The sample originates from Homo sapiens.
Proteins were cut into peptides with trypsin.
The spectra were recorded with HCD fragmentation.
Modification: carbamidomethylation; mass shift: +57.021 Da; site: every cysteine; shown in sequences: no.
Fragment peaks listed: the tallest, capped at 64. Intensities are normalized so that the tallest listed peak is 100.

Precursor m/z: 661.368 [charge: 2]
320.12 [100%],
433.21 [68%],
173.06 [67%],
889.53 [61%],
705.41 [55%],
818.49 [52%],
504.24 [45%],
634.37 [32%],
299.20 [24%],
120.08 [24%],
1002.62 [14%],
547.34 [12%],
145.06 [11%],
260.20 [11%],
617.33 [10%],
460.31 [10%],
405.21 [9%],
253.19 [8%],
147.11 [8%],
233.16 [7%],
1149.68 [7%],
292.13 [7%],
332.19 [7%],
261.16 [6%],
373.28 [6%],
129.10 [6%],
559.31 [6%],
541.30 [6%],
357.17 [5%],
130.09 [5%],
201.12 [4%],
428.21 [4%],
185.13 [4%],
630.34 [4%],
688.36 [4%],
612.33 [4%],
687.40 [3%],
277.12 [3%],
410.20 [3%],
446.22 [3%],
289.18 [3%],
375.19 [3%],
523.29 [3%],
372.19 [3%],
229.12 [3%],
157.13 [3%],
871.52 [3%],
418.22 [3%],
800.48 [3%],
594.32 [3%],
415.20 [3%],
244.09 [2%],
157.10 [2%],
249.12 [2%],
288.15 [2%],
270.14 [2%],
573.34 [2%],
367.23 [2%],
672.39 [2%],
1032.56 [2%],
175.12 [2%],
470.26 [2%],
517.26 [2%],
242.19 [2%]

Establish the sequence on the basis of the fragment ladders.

From precursor m/z 661.368 and charge 2+, the neutral mass comes to 1320.721 Da.

y-ion series, C-terminus onward, starting at 19.018 (water plus a proton):
y1 147.11: +128.09 = K
y2 260.20: +113.09 = L/I
y3 373.28: +113.08 = L/I
y4 460.31: +87.03 = S
y5 547.34: +87.03 = S
y6 634.37: +87.03 = S
y7 705.41: +71.04 = A
y8 818.49: +113.08 = L/I
y9 889.53: +71.04 = A
y10 1002.62: +113.09 = L/I
y11 1149.68: +147.06 = F
MH+ - last y ion: 172.05 = a gap, perhaps D + G

b series, read from the N-terminus, beginning at a proton (1.007):
b ion 173.06: +172.05 = a gap, perhaps D + G
b ion 320.12: +147.06 = F
b ion 433.21: +113.09 = L/I
b ion 504.24: +71.03 = A
b ion 617.33: +113.09 = L/I
b ion 688.36: +71.03 = A

What the steps support is (172.05 Da)FLALASSSLLK; they leave the rest open. Any L could be I.

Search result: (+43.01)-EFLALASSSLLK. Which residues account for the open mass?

- (+43.01)-E: calculated 172.048, observed 172.05
The peptide's calculated mass is 1320.729 Da.

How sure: 99%
Fragment matches: 120.08 F immonium, 129.10 y1-H2O+, 130.09 y1-NH3+, 145.06 a1+, 147.11 y1+, 157.13 internal LA-CO, 173.06 b1+, 185.13 internal LA, 201.12 internal SL, 233.16 internal FL-CO, 242.19 y2-H2O+, 260.20 y2+, 261.16 internal FL, 270.14 internal SSL-H2O, 288.15 internal SSL, 292.13 a2+, 320.12 b2+, 332.19 internal FLA, 373.28 y3+, 375.19 internal SSSL, 405.21 a3+, 415.20 b3-H2O+, 433.21 b3+, 460.31 y4+, 504.24 b4+, 547.34 y5+, 617.33 b5+, 634.37 y6+, 687.40 y7-H2O+, 688.36 b6+, 705.41 y7+, 800.48 y8-H2O+, 818.49 y8+, 871.52 y9-H2O+, 889.53 y9+, 1002.62 y10+, 1149.68 y11+